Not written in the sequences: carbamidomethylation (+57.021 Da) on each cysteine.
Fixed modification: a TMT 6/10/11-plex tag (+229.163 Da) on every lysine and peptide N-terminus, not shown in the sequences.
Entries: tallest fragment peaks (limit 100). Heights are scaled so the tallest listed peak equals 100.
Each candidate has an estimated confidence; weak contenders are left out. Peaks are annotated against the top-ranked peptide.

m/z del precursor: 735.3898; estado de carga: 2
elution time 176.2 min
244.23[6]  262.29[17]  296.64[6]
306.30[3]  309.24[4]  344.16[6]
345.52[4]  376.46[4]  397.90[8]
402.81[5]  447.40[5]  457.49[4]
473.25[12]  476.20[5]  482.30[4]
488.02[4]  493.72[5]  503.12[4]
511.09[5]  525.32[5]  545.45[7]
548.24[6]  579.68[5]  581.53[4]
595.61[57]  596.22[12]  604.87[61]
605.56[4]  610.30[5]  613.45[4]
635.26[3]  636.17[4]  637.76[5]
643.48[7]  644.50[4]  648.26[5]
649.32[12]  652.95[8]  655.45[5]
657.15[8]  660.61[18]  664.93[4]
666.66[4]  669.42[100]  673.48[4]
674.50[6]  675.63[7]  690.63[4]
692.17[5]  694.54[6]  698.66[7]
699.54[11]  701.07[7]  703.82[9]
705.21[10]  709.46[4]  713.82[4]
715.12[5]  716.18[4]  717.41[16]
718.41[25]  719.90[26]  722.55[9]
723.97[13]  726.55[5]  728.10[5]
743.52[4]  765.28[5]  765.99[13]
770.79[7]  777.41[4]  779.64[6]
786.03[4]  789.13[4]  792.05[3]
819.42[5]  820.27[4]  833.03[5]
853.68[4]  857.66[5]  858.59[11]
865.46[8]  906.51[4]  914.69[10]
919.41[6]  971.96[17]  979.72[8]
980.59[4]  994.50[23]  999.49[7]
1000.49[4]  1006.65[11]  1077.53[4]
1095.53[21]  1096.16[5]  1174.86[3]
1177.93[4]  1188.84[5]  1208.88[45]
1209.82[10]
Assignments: {"262.29": "y2", "476.20": "y4", "604.87": "y5", "865.46": "b5", "994.50": "b6", "1095.53": "b7", "1208.88": "b8", "1077.53": "b7-18", "1209.82": "b8 isotope"}
Peptide: LFEFVETLEN [likely]

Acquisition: In terms of species, the sample is from Paratrimastix pyriformis. The protease here was trypsin. Instrument used: Orbitrap Fusion. Fragmentation used: CID. The fragment scans are low resolution (about ±0.5 m/z).